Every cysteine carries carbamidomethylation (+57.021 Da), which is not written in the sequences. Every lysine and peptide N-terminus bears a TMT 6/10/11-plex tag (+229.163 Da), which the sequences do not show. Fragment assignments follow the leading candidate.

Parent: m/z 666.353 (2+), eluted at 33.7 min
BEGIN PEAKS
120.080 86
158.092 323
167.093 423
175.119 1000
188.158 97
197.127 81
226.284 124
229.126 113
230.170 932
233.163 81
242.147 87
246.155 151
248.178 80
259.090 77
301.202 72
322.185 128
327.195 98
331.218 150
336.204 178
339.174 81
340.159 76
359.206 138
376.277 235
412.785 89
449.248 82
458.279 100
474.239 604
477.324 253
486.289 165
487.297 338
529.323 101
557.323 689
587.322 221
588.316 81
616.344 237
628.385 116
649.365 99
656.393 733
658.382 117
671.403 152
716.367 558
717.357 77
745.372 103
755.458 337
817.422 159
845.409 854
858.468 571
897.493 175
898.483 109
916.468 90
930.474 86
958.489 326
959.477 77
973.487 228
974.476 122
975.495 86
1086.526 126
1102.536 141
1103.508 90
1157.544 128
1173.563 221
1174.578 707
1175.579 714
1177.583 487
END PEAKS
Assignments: y1 +R 175.119; y2 +A 246.155; y4 +LQ 487.297; y5 +E 616.344; y6 +E 745.372; y7 +L 858.468; y8 +D 973.487; b1 +E 359.206; b2 +D 474.239; b3 +L 587.322; b4 +E 716.367; b5 +E 845.409; b6 +L 958.489; y1-NH3 158.092; y2-NH3 229.126; a1 331.218; intact tag 230.170
Interpretation: EDLEELQAR
Est. probability: 99%
Calculated monoisotopic mass: 1330.6931 Da
Protein match: NADH-cytochrome b5 reductase 1 (CYB5R1, Q9UHQ9)
Order not shown by the fragments: none

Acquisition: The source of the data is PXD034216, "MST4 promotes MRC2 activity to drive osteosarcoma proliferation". Species sampled: Homo sapiens. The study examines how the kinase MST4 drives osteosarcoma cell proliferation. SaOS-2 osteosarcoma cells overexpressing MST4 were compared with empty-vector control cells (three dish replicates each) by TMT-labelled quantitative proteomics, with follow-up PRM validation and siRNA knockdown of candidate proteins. Cell pellets lysed in SDT buffer, FASP trypsin digestion, TMT 6-plex labelling, high-pH reverse-phase fractionation, nanoLC C18 separation, Orbitrap data-dependent top10 HCD acquisition in positive mode. Sample details: strain: SaOS-2; material: osteosarcoma cells; tmt mix: MST4 overexpression and empty vector control, three replicates each. Enzyme used for proteolysis: trypsin. Instrument: Orbitrap Fusion; fragmentation: HCD.